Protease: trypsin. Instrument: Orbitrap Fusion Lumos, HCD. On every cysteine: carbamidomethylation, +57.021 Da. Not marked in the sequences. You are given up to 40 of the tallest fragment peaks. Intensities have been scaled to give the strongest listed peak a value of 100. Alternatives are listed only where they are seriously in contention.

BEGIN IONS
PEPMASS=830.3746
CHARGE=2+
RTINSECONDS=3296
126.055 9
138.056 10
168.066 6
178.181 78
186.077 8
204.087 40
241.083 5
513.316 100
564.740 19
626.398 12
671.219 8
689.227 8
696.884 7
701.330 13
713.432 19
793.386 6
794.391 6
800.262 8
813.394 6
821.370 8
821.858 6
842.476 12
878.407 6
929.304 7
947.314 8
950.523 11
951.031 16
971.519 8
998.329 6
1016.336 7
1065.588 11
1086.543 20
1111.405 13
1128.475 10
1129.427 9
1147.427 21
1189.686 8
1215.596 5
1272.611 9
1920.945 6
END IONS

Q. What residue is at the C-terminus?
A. Arginine, i.e. R.

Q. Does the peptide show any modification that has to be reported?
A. Nope.

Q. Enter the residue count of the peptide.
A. 14 amino acid residues.

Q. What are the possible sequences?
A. EEEGEDEESLPQLR, 0.99

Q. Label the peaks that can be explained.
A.
241.08,b2-H2O
513.32,y4
626.40,y5
671.22,b6-H2O
689.23,b6
701.33,y12^2
713.43,y6
800.26,b7-H2O
821.37,precursor-H2O^2
821.86,precursor-NH3^2
842.48,y7
929.30,b8-H2O
947.31,b8
971.52,y8
1016.34,b9-H2O
1086.54,y9
1129.43,b10-H2O
1147.43,b10
1215.60,y10
1272.61,y11